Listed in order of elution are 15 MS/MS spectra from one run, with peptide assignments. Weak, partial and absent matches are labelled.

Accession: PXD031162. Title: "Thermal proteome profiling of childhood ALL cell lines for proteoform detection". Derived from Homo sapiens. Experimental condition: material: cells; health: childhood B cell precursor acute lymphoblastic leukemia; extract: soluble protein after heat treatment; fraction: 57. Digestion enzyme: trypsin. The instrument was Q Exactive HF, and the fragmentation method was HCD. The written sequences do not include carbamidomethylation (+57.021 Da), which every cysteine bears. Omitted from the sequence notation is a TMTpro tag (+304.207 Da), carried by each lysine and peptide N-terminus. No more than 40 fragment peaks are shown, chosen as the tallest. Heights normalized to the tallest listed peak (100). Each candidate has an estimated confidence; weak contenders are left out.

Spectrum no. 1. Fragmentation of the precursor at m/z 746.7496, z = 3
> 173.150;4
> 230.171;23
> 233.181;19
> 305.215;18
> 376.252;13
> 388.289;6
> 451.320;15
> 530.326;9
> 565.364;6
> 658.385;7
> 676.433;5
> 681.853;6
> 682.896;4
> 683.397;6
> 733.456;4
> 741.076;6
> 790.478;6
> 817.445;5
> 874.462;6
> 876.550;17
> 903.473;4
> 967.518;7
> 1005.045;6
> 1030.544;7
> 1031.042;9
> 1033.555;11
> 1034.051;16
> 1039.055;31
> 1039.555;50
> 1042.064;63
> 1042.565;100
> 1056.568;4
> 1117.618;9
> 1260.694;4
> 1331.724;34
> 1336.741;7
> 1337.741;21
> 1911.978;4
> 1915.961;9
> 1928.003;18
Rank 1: PQQSESSASRPTLNK (0.90)
Share of listed intensity explained: 16%
Organism: Homo sapiens
Peaks accounted for: 305.215 is intact tag | 451.320 is y1 | 530.326 is b2 | 565.364 is y2 | 658.385 is b3 | 681.853 is b10(2+) | 682.896 is y10(2+) | 683.397 is y10(2+) iso1 | 741.076 is precursor-17(3+) | 874.462 is b5 | 876.550 is y5

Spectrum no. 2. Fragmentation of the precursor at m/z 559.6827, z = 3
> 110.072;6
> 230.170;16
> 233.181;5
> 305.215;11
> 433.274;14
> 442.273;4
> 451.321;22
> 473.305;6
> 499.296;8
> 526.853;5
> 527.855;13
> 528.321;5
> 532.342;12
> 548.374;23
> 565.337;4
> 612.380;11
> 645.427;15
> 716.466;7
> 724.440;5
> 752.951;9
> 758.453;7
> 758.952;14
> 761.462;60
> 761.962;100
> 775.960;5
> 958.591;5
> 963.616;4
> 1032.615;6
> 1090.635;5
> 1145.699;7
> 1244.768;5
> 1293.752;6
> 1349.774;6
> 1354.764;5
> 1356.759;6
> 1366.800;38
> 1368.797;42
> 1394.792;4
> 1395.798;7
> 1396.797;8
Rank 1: QVLAQERPK (0.99)
Share of listed intensity explained: 23%
Organism: Homo sapiens
Peaks accounted for: 305.215 is intact tag | 433.274 is b1 | 451.321 is y1 | 532.342 is b2 | 548.374 is y2 | 565.337 is b7(2+) | 645.427 is b3 | 716.466 is b4 | 1032.615 is y6 | 1145.699 is y7 | 1244.768 is y8

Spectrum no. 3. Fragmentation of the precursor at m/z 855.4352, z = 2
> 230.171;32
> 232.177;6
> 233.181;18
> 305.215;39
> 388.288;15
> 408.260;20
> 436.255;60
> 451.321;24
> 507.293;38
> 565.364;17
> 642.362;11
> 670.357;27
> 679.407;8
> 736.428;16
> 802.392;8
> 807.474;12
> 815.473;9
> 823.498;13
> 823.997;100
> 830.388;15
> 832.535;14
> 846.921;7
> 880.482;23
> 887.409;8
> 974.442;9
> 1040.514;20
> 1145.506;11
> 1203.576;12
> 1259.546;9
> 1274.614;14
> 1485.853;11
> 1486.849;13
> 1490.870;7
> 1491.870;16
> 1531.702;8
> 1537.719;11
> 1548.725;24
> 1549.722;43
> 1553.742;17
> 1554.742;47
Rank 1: MAYCGSGNNK (0.99)
Share of listed intensity explained: 49%
Organism: Homo sapiens
Peaks accounted for: 305.215 is intact tag | 408.260 is a1 | 436.255 is b1 | 451.321 is y1 | 507.293 is b2 | 565.364 is y2 | 642.362 is a3 | 670.357 is b3 | 679.407 is y3 | 736.428 is y4 | 802.392 is a4 | 830.388 is b4 | 846.921 is precursor-17(2+) | 880.482 is y6 | 887.409 is b5 | 974.442 is b6 | 1040.514 is y7 | 1145.506 is b8 | 1203.576 is y8 | 1259.546 is b9 | 1274.614 is y9

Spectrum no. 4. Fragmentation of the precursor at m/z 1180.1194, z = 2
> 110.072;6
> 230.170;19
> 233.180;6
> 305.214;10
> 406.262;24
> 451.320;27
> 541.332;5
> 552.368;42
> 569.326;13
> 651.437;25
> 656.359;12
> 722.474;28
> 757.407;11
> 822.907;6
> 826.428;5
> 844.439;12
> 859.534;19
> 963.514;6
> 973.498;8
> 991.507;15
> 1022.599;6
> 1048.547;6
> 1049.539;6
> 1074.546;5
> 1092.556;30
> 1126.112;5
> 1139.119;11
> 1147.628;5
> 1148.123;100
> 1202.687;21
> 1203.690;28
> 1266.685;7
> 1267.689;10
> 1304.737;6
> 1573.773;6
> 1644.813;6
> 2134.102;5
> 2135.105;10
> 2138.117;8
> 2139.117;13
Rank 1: TYSTSFTPM(+15.99)YHAVTK as its M+1 isotope (0.99)
Share of listed intensity explained: 81%
Organism: Homo sapiens
Peaks accounted for: 110.072 is imm. H | 305.214 is intact tag | 406.262 is b1 | 451.320 is y1 | 541.332 is a2 | 552.368 is y2 | 569.326 is b2 | 651.437 is y3 | 656.359 is b3 | 722.474 is y4 | 757.407 is b4 | 826.428 is b5-18 | 844.439 is b5 | 859.534 is y5 | 963.514 is a6 | 973.498 is b6-18 | 991.507 is b6 | 1022.599 is y6 | 1074.546 is b7-18 | 1092.556 is b7 | 1147.628 is precursor-64(2+) | 1148.123 is precursor-64(2+) iso1 | 1202.687 is y8-64 | 1203.690 is y8-64 iso1 | 1266.685 is y8 | 1267.689 is y8 iso1

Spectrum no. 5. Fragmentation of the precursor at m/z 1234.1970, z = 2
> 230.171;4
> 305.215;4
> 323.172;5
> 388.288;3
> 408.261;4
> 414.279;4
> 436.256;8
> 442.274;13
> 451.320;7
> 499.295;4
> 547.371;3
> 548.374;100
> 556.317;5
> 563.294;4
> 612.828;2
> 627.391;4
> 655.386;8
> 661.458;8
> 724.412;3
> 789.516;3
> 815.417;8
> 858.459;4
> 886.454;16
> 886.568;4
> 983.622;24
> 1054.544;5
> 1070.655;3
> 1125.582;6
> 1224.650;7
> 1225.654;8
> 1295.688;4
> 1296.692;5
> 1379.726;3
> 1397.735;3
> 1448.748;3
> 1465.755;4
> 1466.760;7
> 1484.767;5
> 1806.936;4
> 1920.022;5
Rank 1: HGGVCAPAAVATSPPGAIPK as its M+1 isotope (0.99)
Share of listed intensity explained: 86%
Organism: Homo sapiens
Peaks accounted for: 305.215 is intact tag | 323.172 is int. PPGA | 414.279 is a1 | 436.256 is int. PPGAI | 442.274 is b1 | 451.320 is y1 | 499.295 is b2 | 548.374 is y2 | 556.317 is b3 | 612.828 is b10(2+) | 627.391 is a4 | 655.386 is b4 | 661.458 is y3 | 789.516 is y5 | 815.417 is b5 | 858.459 is a6 | 886.454 is b6 | 886.568 is y6 | 983.622 is y7 | 1054.544 is b8 | 1070.655 is y8 | 1125.582 is b9 | 1224.650 is b10 | 1225.654 is b10 iso1 | 1295.688 is b11 | 1296.692 is b11 iso1 | 1465.755 is b13-18 | 1466.760 is b13-18 iso1

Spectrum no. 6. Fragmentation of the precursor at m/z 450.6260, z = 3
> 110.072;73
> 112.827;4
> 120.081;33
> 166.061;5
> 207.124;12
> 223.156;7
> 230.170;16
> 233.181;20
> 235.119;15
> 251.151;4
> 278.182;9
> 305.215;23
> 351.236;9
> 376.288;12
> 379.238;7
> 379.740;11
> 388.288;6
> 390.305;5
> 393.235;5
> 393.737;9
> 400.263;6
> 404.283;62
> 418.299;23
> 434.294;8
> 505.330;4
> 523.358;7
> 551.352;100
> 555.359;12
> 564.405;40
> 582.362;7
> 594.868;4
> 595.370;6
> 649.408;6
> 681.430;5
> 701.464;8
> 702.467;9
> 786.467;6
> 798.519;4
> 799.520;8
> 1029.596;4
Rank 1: VFPTIRRR as its M+1 isotope (0.50) / something unlisted (0.50)
Peaks accounted for: 120.081 is imm. F | 351.236 is y5(2+) | 701.464 is y5 | 702.467 is y5 iso1 | 798.519 is y6 | 799.520 is y6 iso1

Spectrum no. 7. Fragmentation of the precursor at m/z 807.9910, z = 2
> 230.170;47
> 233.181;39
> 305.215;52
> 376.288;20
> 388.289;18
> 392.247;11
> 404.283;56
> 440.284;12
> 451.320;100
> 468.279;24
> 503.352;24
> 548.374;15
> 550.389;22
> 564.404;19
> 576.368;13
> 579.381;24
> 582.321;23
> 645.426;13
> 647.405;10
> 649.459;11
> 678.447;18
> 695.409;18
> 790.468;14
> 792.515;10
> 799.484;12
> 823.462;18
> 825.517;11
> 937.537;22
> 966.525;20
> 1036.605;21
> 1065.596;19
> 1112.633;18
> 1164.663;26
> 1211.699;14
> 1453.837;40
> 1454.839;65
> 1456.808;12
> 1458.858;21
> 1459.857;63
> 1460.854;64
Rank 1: VVGSE(+14.02)FVQK (0.90)
Share of listed intensity explained: 42%
Organism: Homo sapiens
Peaks accounted for: 305.215 is intact tag | 376.288 is a1 | 404.283 is b1 | 451.320 is y1 | 503.352 is b2 | 579.381 is y2 | 647.405 is b4 | 678.447 is y3 | 790.468 is b5 | 799.484 is precursor-17(2+) | 825.517 is y4 | 937.537 is b6 | 1036.605 is b7 | 1112.633 is y7 | 1164.663 is b8 | 1211.699 is y8

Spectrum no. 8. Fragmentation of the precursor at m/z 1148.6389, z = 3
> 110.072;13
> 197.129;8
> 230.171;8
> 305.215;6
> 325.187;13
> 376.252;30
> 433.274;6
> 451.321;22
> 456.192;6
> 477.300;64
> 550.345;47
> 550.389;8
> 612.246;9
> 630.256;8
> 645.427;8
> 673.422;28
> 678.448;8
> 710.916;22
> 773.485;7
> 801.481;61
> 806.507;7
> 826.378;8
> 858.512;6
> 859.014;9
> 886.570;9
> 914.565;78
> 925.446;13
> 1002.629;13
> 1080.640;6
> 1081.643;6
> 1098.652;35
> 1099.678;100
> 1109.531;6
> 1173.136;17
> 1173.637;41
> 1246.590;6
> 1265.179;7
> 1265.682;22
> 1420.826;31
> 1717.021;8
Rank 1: ATPVQLPSPPCTSSPVVPSHPPVQQVK as its M+1 isotope (0.99)
Share of listed intensity explained: 92%
Organism: Homo sapiens
Peaks accounted for: 110.072 is imm. H | 197.129 is int. PV | 305.215 is intact tag | 325.187 is int. PVQ | 376.252 is b1 | 451.321 is y1 | 456.192 is int. PPCT | 477.300 is b2 | 550.345 is y7(2+) | 550.389 is y2 | 630.256 is int. PPCTSS | 645.427 is a4 | 673.422 is b4 | 678.448 is y3 | 710.916 is y10(2+) | 773.485 is a5 | 801.481 is b5 | 806.507 is y4 | 858.512 is y13(2+) | 859.014 is y13(2+) iso1 | 886.570 is a6 | 914.565 is b6 | 1002.629 is y6 | 1080.640 is b8-18 | 1081.643 is b8-18 iso1 | 1098.652 is b8 | 1099.678 is y7 | 1173.136 is y19(2+) | 1173.637 is y19(2+) iso1 | 1265.179 is y21(2+) | 1265.682 is y21(2+) iso1 | 1420.826 is y10

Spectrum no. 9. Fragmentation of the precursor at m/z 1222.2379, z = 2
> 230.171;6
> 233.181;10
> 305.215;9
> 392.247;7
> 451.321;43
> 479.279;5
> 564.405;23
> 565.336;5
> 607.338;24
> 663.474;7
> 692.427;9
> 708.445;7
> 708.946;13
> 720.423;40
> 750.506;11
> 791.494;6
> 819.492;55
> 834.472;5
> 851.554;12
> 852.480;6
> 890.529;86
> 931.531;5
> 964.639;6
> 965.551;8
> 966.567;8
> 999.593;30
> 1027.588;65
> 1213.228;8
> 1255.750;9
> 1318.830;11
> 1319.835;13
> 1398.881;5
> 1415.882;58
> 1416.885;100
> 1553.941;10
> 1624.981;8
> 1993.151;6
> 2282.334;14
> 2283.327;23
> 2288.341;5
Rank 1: SSQLVAHPPGTVITSVIK as its M+1 isotope (0.99)
Share of listed intensity explained: 84%
Organism: Homo sapiens
Peaks accounted for: 305.215 is intact tag | 392.247 is b1 | 451.321 is y1 | 479.279 is b2 | 564.405 is y2 | 565.336 is int. PPGTVI | 607.338 is b3 | 663.474 is y3 | 692.427 is a4 | 708.445 is y11(2+) | 708.946 is y11(2+) iso1 | 720.423 is b4 | 750.506 is y4 | 791.494 is a5 | 819.492 is b5 | 851.554 is y5 | 890.529 is b6 | 931.531 is b16-17(2+) | 964.639 is y6 | 999.593 is a7 | 1027.588 is b7 | 1213.228 is precursor-17(2+) | 1318.830 is y10 | 1319.835 is y10 iso1 | 1415.882 is y11 | 1416.885 is y11 iso1

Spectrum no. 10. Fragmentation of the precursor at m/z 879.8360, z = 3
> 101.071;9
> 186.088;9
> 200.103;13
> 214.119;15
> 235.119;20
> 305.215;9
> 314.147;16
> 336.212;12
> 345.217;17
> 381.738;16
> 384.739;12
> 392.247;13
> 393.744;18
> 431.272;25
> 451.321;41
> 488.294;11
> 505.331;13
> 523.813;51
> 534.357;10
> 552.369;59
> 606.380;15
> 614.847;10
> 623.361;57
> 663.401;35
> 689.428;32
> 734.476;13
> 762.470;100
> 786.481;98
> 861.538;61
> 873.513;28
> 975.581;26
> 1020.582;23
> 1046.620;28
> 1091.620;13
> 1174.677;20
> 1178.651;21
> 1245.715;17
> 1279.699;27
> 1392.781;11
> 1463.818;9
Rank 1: SLTGVVNAQALTSAFSPHTK (0.99)
Share of listed intensity explained: 84%
Organism: Homo sapiens
Peaks accounted for: 101.071 is imm. Q | 186.088 is int. NA | 200.103 is int. AQ | 214.119 is int. VN | 235.119 is int. PH | 305.215 is intact tag | 314.147 is int. NAQ | 336.212 is y3-18(2+) | 345.217 is y3(2+) | 384.739 is y4-18(2+) | 392.247 is b1 | 393.744 is y4(2+) | 451.321 is y1 | 505.331 is b2 | 534.357 is y2-18 | 552.369 is y2 | 606.380 is b3 | 663.401 is b4 | 689.428 is y3 | 734.476 is a5 | 762.470 is b5 | 786.481 is y4 | 861.538 is b6 | 873.513 is y5 | 975.581 is b7 | 1020.582 is y6 | 1046.620 is b8 | 1091.620 is y7 | 1174.677 is b9 | 1178.651 is y8 | 1245.715 is b10 | 1279.699 is y9 | 1392.781 is y10 | 1463.818 is y11

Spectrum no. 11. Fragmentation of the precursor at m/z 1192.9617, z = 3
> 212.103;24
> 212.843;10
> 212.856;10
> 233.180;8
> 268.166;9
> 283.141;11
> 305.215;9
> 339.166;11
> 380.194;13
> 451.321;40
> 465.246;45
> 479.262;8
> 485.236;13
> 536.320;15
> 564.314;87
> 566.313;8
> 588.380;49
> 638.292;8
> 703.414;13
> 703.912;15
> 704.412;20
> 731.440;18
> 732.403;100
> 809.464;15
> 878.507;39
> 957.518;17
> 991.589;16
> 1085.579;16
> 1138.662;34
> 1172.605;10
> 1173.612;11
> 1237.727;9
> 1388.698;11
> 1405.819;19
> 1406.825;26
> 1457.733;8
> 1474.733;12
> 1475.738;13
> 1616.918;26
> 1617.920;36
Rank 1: CVPAPGAGASGGTSPSATQPNP(+15.99)AVFIFEHK (0.20) / CVPAPGAGASGGTSP(+15.99)SATQPNPAVFIFEHK (0.05) / CVPAPGAGASGGTSPSATQP(+15.99)NPAVFIFEHK (0.05) / something unlisted (0.70)
Too few site-determining ions to place the modification firmly.
Peaks accounted for for the first candidate: 212.103 is int. PN | 268.166 is int. VPA | 283.141 is int. PGAG | 305.215 is intact tag | 451.321 is y1 | 465.246 is b1 | 485.236 is int. PSATQ | 536.320 is a2 | 564.314 is b2 | 588.380 is y2 | 704.412 is a4 | 732.403 is b4 | 957.518 is b7 | 1085.579 is b9 | 1172.605 is b10 | 1173.612 is b10 iso1 | 1474.733 is b14 | 1475.738 is b14 iso1

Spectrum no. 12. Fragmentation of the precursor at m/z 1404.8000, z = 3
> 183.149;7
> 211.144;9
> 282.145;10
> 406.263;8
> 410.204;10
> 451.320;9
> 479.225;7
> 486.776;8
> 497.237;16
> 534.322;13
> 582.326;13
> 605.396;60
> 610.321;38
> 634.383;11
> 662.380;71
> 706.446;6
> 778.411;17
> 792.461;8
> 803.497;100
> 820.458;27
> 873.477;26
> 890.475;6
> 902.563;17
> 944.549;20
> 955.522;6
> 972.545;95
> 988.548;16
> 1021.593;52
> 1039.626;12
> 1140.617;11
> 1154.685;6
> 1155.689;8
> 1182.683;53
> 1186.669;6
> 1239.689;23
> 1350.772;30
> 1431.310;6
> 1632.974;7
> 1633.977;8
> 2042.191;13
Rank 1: TQQPNVPIPAPPSSQLPIPPSQPAQLALHVPTPGK as its M+1 isotope (0.85) / something unlisted (0.15)
Share of listed intensity explained: 84%
Organism: Homo sapiens
Peaks accounted for: 183.149 is int. PI-28 | 211.144 is int. PI | 282.145 is int. PPS | 406.263 is b1 | 410.204 is int. PPSQ | 451.320 is y1 | 497.237 is int. PPSSQ | 534.322 is b2 | 605.396 is y3 | 610.321 is int. PPSSQL | 634.383 is a3 | 662.380 is b3 | 706.446 is y4 | 803.497 is y5 | 873.477 is b5 | 902.563 is y6 | 944.549 is a6 | 955.522 is b6-17 | 972.545 is b6 | 1021.593 is y17(2+) | 1039.626 is y7 | 1154.685 is a8 | 1155.689 is a8 iso1 | 1182.683 is b8 | 1350.772 is b10 | 1431.310 is y25(2+) | 1632.974 is y13 | 1633.977 is y13 iso1 | 2042.191 is y17

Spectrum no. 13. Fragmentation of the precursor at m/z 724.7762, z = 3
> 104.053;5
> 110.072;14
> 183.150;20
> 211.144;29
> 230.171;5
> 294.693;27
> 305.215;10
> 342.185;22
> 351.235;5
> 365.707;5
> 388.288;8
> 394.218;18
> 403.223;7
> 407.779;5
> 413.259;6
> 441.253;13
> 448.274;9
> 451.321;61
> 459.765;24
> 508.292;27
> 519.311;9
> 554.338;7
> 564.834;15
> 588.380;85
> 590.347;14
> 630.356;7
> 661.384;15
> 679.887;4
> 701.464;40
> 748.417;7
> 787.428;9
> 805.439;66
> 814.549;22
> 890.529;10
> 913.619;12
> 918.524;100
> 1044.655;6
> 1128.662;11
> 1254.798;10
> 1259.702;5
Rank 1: E(+14.02)AAASGLPLMVIIHK (0.90)
Share of listed intensity explained: 84%
Organism: Homo sapiens
Peaks accounted for: 104.053 is imm. M | 110.072 is imm. H | 183.150 is int. LP-28 | 211.144 is int. LP | 294.693 is y2(2+) | 305.215 is intact tag | 342.185 is int. PLM | 351.235 is y3(2+) | 407.779 is y4(2+) | 441.253 is int. PLMV | 448.274 is b1 | 451.321 is y1 | 519.311 is b2 | 554.338 is int. PLMVI | 588.380 is y2 | 590.347 is b3 | 661.384 is b4 | 701.464 is y3 | 748.417 is b5 | 787.428 is b6-18 | 805.439 is b6 | 814.549 is y4 | 890.529 is a7 | 913.619 is y5 | 918.524 is b7 | 1044.655 is y6 | 1128.662 is b9 | 1254.798 is y8 | 1259.702 is b10

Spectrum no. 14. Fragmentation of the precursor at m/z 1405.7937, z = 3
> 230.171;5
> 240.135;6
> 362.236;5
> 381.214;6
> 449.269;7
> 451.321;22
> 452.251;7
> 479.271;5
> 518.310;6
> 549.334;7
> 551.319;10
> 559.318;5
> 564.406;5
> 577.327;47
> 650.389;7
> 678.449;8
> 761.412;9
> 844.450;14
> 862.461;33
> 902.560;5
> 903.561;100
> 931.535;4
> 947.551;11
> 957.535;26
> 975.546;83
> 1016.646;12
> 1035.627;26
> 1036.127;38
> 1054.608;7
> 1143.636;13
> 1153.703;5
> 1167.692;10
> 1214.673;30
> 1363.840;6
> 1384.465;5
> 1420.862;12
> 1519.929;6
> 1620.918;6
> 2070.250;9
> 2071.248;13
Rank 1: GSQPSTIPAAPLTTNSGLM(+15.99)PPSVAVVGPLHIPQNIK as its M+1 isotope (0.95)
Share of listed intensity explained: 91%
Organism: Homo sapiens
Peaks accounted for: 240.135 is int. PAA | 362.236 is b1 | 381.214 is int. PPSV | 449.269 is b2 | 451.321 is y1 | 452.251 is int. PPSVA | 549.334 is a3 | 551.319 is int. PAAPLT | 559.318 is b3-18 | 564.406 is y2 | 577.327 is b3 | 678.449 is y3 | 761.412 is b5 | 844.450 is b6-18 | 862.461 is b6 | 903.561 is y5 | 947.551 is a7 | 957.535 is b7-18 | 975.546 is b7 | 1016.646 is y6 | 1035.627 is y17(2+) | 1036.127 is y17(2+) iso1 | 1143.636 is b9 | 1153.703 is y7 | 1214.673 is b10 | 1363.840 is y9 | 1420.862 is y10 | 1519.929 is y11 | 2070.250 is y17 | 2071.248 is y17 iso1

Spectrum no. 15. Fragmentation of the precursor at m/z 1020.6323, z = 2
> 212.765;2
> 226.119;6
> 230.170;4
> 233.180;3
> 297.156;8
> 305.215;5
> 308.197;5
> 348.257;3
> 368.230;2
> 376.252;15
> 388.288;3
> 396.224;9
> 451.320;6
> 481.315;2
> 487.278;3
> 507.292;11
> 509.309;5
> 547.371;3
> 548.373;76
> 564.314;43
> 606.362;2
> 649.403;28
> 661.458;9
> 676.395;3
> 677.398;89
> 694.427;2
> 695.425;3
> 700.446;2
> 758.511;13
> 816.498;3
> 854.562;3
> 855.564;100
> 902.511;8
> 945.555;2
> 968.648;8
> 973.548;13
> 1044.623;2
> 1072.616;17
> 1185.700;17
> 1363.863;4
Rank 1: AMGIPQAVLPPLPK (0.99)
Share of listed intensity explained: 93%
Peaks accounted for: 226.119 is int. PQ | 297.156 is int. PQA | 305.215 is intact tag | 308.197 is int. LPP | 348.257 is a1 | 376.252 is b1 | 396.224 is int. GIPQ | 451.320 is y1 | 507.292 is b2 | 509.309 is int. PQAVL | 548.373 is y2 | 564.314 is b3 | 606.362 is int. PQAVLP | 649.403 is a4 | 661.458 is y3 | 677.398 is b4 | 758.511 is y4 | 855.564 is y5 | 902.511 is b6 | 945.555 is a7 | 968.648 is y6 | 973.548 is b7 | 1044.623 is a8 | 1072.616 is b8 | 1185.700 is b9 | 1363.863 is y10